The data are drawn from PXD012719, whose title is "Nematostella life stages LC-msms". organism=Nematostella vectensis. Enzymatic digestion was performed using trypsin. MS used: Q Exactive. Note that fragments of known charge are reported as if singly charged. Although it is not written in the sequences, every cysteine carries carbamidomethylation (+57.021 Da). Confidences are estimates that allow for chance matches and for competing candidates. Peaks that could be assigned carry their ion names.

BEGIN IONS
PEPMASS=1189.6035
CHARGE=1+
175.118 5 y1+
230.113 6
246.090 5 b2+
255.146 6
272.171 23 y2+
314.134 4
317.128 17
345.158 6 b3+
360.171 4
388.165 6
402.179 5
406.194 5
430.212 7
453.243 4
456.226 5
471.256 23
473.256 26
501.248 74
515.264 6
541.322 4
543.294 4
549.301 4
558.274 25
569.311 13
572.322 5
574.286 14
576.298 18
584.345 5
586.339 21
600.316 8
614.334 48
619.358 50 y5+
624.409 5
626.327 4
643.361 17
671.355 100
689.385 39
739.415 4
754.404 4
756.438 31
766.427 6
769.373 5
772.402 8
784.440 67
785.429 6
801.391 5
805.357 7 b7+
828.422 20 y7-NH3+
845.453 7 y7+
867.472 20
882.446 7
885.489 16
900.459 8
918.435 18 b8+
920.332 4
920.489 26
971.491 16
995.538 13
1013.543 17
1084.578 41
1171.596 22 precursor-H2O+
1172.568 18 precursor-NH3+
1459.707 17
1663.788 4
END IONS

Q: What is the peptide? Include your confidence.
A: MNVPESFLPR, almost certain

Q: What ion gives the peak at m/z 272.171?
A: The ion at m/z 272.171 is y2+, corresponding to the last 2 residues (PR), charge 1+.